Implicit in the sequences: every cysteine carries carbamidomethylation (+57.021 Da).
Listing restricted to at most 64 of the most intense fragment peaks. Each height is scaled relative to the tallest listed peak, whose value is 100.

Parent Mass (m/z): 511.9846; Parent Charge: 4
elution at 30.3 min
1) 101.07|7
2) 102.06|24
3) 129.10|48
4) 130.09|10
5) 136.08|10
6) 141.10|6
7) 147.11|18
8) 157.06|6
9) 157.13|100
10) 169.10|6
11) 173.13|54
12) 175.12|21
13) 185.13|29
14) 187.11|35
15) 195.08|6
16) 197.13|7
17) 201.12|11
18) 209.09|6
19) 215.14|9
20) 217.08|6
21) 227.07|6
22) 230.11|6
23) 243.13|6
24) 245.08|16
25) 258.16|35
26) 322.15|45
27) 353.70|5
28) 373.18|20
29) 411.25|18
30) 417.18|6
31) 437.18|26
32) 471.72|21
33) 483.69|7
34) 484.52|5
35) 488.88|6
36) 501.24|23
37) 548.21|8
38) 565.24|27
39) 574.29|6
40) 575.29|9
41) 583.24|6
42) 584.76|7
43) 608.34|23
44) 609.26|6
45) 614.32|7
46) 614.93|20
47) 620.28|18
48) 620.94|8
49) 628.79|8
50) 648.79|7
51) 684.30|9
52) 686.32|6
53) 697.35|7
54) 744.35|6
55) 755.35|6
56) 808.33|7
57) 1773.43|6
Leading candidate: ALEDETKN[+0.9840]HEAQIQDM[+15.9949]R (prob. 0.90)
Modifications: deamidation on N8 and oxidation on M16
Calculated mass: 2043.9167 Da
Cleavages seen: 9 of 16
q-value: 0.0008
Neutral mass: 2043.909 Da
Peak assignments:
m/z 175.12: y1
m/z 322.15: y2
m/z 437.18: y3
m/z 565.24: y4
m/z 744.35: y12 2+
m/z 620.94: y15 3+
m/z 185.13: b2
m/z 584.76: b10 2+
m/z 620.28: b11 2+
m/z 684.30: b12 2+
m/z 258.16: y2-CH4SO
m/z 373.18: y3-CH4SO
m/z 501.24: y4-CH4SO
m/z 548.21: y4-NH3
m/z 614.32: y5-CH4SO
m/z 157.13: a2
m/z 101.07: imm(Q)
m/z 102.06: imm(E)

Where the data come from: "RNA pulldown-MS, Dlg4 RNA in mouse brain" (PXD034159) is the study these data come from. The sample analysed here came from Mus musculus. Sample details: material: brain lysate; extract: RNA pulldown eluate (biotin elution). The enzyme used for digestion was trypsin. Data acquired on Q Exactive HF.